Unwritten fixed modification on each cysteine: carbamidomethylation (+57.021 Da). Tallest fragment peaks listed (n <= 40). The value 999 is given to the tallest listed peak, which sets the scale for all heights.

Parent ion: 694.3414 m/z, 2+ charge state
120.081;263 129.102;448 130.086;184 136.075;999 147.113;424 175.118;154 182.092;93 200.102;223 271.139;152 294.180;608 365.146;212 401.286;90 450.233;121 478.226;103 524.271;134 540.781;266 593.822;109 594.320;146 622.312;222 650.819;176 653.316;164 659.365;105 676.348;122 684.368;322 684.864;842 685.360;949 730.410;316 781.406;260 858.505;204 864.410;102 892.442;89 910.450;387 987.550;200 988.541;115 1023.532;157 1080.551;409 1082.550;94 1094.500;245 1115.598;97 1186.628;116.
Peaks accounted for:
  147.113 y1 +K
  294.180 y2 +F
  524.271 y4 +TE
  653.316 y5 +E
  781.406 y6 +K
  910.450 y7 +E
  1023.532 y8 +L
  1080.551 y9 +G
  540.781 y9++
  622.312 y10++ +Y
  650.819 y11++ +G
  365.146 b4
  478.226 b5 +L
  864.410 b8 +EKE
  1094.500 b10 +TE
  129.102 y1-H2O
  130.086 y1-NH3
  892.442 y7-H2O
  450.233 a5
  120.081 immonium F
  136.075 immonium Y
Top candidate: SGYGLEKETEFK
Confidence: high
Mods: none
Formula: C62H94N14O22
Monoisotopic mass: 1386.6667 Da
Explained intensity: 57%
Backbone bonds with an ion: 10 of 11
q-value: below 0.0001
From protein: Imidazolonepropionase (hutI, A0ABN3ZFY3)
Position in protein: 150-161
Taxon: Bacillus atrophaeus
Observed mass: 1386.668 Da
Stretches of unproven order: T9-E10
Probably mixed in: QAAQEKAEELLR, 2+, precursor 693.37. Ions: y1 175.118, b2 200.102, b3 271.139, y3 401.286, y6 730.410, y7 858.505, y8 987.550, y9 1115.598

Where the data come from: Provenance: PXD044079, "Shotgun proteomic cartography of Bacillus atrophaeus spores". Species of origin: Bacillus atrophaeus ATCC 9372. Recorded for this sample: strain: ATCC 9372; material: spores; extract: SDS-PAGE single band, trypsin digest. enzyme=trypsin. The instrument was Q Exactive HF.